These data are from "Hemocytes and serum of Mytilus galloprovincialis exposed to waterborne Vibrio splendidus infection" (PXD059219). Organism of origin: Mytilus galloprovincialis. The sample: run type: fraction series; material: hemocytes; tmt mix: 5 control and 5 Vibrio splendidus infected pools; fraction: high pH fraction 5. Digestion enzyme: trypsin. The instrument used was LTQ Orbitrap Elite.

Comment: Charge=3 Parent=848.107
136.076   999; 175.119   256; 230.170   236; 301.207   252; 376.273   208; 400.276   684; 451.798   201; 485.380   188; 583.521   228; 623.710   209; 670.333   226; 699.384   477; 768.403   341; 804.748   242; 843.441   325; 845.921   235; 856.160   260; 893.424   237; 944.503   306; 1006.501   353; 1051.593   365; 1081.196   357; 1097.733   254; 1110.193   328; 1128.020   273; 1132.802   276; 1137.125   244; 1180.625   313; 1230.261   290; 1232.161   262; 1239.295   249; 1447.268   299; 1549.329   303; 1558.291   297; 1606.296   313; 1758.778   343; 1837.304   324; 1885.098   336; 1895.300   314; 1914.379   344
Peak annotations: 175.119: y1; 768.403: y6; 1051.593: y9; 1180.625: y10; 301.207: b1; 400.276: b2; 699.384: b5; 843.441: b7; 1006.501: b8; 136.076: Y immonium; 230.170: tag ion
Match: [TMT6plex]-AVPSDGSYNIEEGLIYSFPVR 0.90
Modified residues: a TMT 6/10/11-plex tag on the N-terminus; Molecular formula: C113[13C]4H177N26[15N]O36; Explained intensity: 37%; Protein match: Malate dehydrogenase (MGAL_10B049307, Q3S892); Protein positions: 270-290; Measured neutral mass: 2541.299 Da; Peptide ends: one end was not made by the enzyme